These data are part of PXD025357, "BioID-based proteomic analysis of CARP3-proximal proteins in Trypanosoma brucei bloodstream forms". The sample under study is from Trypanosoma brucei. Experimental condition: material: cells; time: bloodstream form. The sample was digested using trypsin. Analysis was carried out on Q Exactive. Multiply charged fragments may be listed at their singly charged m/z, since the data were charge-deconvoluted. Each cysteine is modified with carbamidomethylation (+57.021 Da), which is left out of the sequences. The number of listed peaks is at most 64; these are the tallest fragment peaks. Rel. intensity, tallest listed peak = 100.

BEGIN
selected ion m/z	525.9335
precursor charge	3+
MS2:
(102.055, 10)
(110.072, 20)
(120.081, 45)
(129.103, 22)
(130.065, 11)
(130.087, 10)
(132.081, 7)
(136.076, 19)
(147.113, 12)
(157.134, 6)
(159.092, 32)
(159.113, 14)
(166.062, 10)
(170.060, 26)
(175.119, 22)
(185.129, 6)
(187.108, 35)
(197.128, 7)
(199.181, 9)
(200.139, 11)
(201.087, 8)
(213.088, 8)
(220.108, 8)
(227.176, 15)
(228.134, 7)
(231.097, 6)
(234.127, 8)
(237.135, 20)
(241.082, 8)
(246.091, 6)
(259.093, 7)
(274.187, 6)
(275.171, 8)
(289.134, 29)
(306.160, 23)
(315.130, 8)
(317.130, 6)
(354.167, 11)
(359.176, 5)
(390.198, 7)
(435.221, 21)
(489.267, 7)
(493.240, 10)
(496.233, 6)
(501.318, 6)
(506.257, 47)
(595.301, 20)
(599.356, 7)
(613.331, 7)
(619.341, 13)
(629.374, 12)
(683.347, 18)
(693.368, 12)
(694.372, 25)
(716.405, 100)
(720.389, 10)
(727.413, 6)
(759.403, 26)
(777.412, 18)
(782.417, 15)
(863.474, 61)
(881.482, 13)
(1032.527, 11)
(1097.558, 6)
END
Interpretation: EELAENLGTIAGSGSK - 0.90
Error: -0.1 ppm
Share of listed intensity explained: 22%
Backbone bonds with an ion: 7 of 15
Species: Trypanosoma brucei
Order not shown by the fragments: L3-L7, G12-S15
Fragment ions: y6 at 506.257, y9-H2O at 759.403, y1-H2O at 129.103, y5 at 435.221, y9 at 777.412, y7 at 619.341, y1 at 147.113, b3-H2O at 354.167, a1 at 102.055, y8 at 720.389, y1-NH3 at 130.087, b2-H2O at 241.082, b2 at 259.093, a2 at 231.097